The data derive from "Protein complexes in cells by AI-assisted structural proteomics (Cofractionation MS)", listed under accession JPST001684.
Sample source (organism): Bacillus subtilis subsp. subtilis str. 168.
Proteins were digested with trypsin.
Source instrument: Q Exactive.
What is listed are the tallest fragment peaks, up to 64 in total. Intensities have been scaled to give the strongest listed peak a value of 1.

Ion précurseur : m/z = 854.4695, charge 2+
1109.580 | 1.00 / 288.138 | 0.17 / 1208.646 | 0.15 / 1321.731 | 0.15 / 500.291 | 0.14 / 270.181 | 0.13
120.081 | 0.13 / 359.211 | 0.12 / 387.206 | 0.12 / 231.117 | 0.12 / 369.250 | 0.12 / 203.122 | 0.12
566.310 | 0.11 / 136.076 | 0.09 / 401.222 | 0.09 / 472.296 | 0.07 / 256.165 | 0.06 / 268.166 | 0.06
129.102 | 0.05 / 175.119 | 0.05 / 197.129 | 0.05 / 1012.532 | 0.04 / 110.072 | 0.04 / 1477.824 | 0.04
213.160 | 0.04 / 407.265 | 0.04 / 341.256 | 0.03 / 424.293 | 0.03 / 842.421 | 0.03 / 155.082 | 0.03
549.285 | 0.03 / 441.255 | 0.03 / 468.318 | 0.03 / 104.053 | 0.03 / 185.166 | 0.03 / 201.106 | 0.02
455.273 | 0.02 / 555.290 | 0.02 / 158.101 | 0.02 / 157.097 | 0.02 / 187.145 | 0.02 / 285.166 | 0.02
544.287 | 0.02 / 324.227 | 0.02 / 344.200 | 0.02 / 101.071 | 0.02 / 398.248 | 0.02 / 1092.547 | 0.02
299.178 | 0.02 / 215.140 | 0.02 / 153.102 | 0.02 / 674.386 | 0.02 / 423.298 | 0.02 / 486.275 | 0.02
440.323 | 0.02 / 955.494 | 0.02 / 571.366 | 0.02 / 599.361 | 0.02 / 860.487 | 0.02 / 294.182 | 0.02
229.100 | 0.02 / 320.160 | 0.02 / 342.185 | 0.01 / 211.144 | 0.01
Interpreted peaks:
y(1)+ +R: 175.119
y(4)+ +PFF: 566.310
y(6)+ +FE: 842.421
y(8)+ +GL: 1012.532
y(9)+ +P: 1109.580
y(9)++: 555.290
y(10)+ +V: 1208.646
y(11)+ +L: 1321.731
y(13)+ +GV: 1477.824
b(2)+ +MV: 231.117
b(3)+ +G: 288.138
b(4)+ +V: 387.206
b(5)+ +L: 500.291
b(6)+ +V: 599.361
y(4)-NH3+: 549.285
y(9)-NH3+: 1092.547
a(2)+: 203.122
a(4)+: 359.211
a(5)+: 472.296
a(6)+: 571.366
int(VG-CO): 129.102
int(PG): 155.082
int(VG): 157.097
int(VL-CO): 185.166
int(VP): 197.129
int(VL): 213.160
int(VGV): 256.165
int(PGL): 268.166
int(GVL): 270.181
int(VGVL): 369.250
Imm-M: 104.053
Imm-F: 120.081
ID: MVGVLVPGLFEPFFR
Certainty: high
Modified residues: none
Monoisotopic mass: 1706.9218 Da
Bond coverage: 9 of 14
Source protein: Quercetin 2,3-dioxygenase (qdoI, P42106)